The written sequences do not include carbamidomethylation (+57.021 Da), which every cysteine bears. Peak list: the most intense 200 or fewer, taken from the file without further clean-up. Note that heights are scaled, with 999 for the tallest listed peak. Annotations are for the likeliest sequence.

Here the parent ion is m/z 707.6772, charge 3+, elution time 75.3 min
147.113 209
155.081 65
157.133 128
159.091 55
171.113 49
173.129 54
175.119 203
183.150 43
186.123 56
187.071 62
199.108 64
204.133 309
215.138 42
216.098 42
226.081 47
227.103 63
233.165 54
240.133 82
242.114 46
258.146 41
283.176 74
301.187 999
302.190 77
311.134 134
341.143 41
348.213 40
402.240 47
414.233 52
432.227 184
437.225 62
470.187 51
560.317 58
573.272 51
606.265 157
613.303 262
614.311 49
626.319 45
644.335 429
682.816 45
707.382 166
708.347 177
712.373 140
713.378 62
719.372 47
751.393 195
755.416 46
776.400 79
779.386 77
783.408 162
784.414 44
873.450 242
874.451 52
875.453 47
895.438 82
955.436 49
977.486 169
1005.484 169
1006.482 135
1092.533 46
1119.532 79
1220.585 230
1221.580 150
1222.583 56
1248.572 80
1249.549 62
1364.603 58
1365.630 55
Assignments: 147.113 (y1); 204.133 (y2); 301.187 (y3); 432.227 (y4); 719.372 (y7); 776.400 (y8); 873.450 (y9); 437.225 (y9²⁺); 1364.603 (y13); 682.816 (y13²⁺); 258.146 (b3); 644.335 (b7); 1005.484 (b10); 1119.532 (b11); 1248.572 (b12); 186.123 (y2-H2O); 283.176 (y3-H2O); 1249.549 (y12-H2O); 240.133 (b3-H2O); 626.319 (b7-H2O); 977.486 (a10); 1220.585 (a12); 155.081 (int. PG); 171.113 (int. GL); 187.071 (int. GE); 199.108 (int. EP-CO); 227.103 (int. EP); 242.114 (int. PGS); 341.143 (int. NEP); 573.272 (int. PGSSIM); 302.190 (y3 13C); 874.451 (y9 13C); 875.453 (y9 13C2); 1006.482 (b10 13C); 1221.580 (a12 13C); 1222.583 (a12 13C2)
Ranked matches:
* SGLGELSLPENEPGSSIMPGK, carrying a sodium ion in place of a proton (+21.982 Da) at an undetermined site (prob. 90%)
Protein match: Fumarate hydratase class II (fumC, A0A1I7NPU0) | Position in protein: 304-324 | Precursor neutral mass: 2120.010 Da

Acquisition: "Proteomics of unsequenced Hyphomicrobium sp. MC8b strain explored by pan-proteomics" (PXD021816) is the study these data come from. Taxon: Hyphomicrobium sp. MC8b. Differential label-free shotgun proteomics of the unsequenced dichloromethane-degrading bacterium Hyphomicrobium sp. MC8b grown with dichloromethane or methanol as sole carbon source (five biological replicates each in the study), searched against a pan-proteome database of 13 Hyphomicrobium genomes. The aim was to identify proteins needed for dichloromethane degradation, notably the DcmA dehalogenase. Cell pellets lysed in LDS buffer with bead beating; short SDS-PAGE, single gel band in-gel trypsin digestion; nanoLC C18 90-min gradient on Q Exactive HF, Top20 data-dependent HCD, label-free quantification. Recorded for this sample: strain: MC8b; material: cells; medium: mineral minimal medium; time: exponential phase; genome: PRJEB40967. Proteins were digested with trypsin. Instrument | Q Exactive HF.